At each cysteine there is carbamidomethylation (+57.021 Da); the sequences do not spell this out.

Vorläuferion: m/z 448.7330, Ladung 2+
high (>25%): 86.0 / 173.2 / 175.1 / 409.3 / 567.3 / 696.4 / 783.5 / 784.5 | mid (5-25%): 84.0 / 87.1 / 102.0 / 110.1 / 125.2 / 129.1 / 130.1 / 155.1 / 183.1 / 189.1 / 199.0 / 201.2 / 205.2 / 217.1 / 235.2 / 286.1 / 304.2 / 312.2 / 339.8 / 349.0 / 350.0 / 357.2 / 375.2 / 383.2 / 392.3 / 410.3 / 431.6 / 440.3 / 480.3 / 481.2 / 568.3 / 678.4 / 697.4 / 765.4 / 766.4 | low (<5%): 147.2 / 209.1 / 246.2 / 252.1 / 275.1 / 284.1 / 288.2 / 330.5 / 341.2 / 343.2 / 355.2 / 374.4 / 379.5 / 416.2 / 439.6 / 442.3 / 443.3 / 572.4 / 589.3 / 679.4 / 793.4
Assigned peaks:
* 783.5 = y7
* 567.3 = y5
* 696.4 = y6
* 409.3 = y3
* 784.5 = y7 iso1
* 173.2 = a2
* 175.1 = y1
* 697.4 = y6 iso1
* 480.3 = y4
* 201.2 = b2
* 392.3 = y3-17 or y7(2+)
* 568.3 = y5 iso1
* 312.2 = y2 or b3-18
* 410.3 = y3 iso1
* 183.1 = b2-18
* 339.8 = y6-18(2+)
* 678.4 = y6-18
* 765.4 = y7-18
* 110.1 = H immonium
* 481.2 = y4 iso1
Shortlist:
* LSESAPHR (confidence 99%)
Modified residues: none; Theoretical neutral mass: 895.4512 Da; Share of listed intensity explained: 60%; Backbone bonds with an ion: 6 of 7; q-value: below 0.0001; Source protein: Uncharacterized protein (TGME49_253140, S8F7L6); Position in protein: 453-460; Observed mass: 895.451 Da; Order not fixed by the main ion series: P6-H7

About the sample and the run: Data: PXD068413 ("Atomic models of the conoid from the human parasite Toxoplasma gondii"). Origin (species): Toxoplasma gondii. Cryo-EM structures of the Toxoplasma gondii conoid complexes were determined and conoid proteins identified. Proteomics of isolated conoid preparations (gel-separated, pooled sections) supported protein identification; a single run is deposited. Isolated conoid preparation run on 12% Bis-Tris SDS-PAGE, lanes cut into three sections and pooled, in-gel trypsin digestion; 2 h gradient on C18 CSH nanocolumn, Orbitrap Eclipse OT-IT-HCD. The proteins underwent trypsin digestion. Instrument used: Orbitrap Eclipse. Fragment masses are of low resolution, good to about 0.5 m/z.